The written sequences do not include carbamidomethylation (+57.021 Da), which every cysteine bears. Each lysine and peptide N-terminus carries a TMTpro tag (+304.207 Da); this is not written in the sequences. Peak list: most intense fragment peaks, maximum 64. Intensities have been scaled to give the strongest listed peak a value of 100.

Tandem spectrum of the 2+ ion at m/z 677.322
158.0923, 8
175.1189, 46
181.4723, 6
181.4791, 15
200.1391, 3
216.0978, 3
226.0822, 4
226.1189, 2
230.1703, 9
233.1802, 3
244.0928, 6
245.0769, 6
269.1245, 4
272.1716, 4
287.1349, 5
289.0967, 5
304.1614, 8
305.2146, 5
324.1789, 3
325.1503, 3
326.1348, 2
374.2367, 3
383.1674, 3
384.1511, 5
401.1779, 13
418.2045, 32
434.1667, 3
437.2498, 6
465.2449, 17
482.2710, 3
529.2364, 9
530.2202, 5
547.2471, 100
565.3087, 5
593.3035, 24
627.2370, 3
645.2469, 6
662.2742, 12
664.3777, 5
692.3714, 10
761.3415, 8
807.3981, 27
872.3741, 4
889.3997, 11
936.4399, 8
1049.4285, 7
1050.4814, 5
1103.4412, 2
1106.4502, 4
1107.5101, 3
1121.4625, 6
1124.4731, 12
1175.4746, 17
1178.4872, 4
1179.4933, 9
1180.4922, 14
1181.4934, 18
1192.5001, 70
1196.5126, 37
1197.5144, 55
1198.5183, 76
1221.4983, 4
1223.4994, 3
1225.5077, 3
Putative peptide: CQVDENER [high, 99%]
Modified residues: only the fixed ones; Chemical formula: C47[13C]7H89N15[15N]2O21S; Calculated mass: 1352.6315 Da; Bond coverage: 7 of 7; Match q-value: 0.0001; Protein: Sodium/potassium/calcium exchanger 2 (Slc24a2, Q8BUN9); Location: 395-402; Measured neutral mass: 1352.629 Da; Order taken from the database: none
Annotation:
158.0923, 8 <y_1-NH3>
175.1189, 46 <y_1>
181.4723, 6 <?>
181.4791, 15 <?>
200.1391, 3 <?>
216.0978, 3 <int. EN-CO>
226.0822, 4 <int. EN-H2O>
226.1189, 2 <?>
230.1703, 9 <?>
233.1802, 3 <?>
244.0928, 6 <int. EN>
245.0769, 6 <int. DE>
269.1245, 4 <?>
272.1716, 4 <?>
287.1349, 5 <y_2-NH3>
289.0967, 5 <?>
304.1614, 8 <y_2>
305.2146, 5 <tag ion>
324.1789, 3 <?>
325.1503, 3 <?>
326.1348, 2 <?>
374.2367, 3 <?>
383.1674, 3 <?>
384.1511, 5 <?>
401.1779, 13 <y_3-NH3>
418.2045, 32 <y_3>
434.1667, 3 <?>
437.2498, 6 <a_1>
465.2449, 17 <b_1>
482.2710, 3 <?>
529.2364, 9 <y_4-H2O>
530.2202, 5 <y_4-NH3>
547.2471, 100 <y_4>
565.3087, 5 <a_2>
593.3035, 24 <b_2>
627.2370, 3 <?>
645.2469, 6 <y_5-NH3>
662.2742, 12 <y_5>
664.3777, 5 <a_3>
692.3714, 10 <b_3>
761.3415, 8 <y_6>
807.3981, 27 <b_4>
872.3741, 4 <y_7-NH3>
889.3997, 11 <y_7>
936.4399, 8 <b_5>
1049.4285, 7 <?>
1050.4814, 5 <b_6>
1103.4412, 2 <?>
1106.4502, 4 <?>
1107.5101, 3 <?>
1121.4625, 6 <?>
1124.4731, 12 <?>
1175.4746, 17 <?>
1178.4872, 4 <?>
1179.4933, 9 <?>
1180.4922, 14 <?>
1181.4934, 18 <?>
1192.5001, 70 <?>
1196.5126, 37 <?>
1197.5144, 55 <?>
1198.5183, 76 <?>
1221.4983, 4 <?>
1223.4994, 3 <?>
1225.5077, 3 <?>

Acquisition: Species listed for the study: Homo sapiens and Mus musculus. The proteins were cleaved with trypsin. The mass spectrometer used was Orbitrap Eclipse, with HCD as the fragmentation method.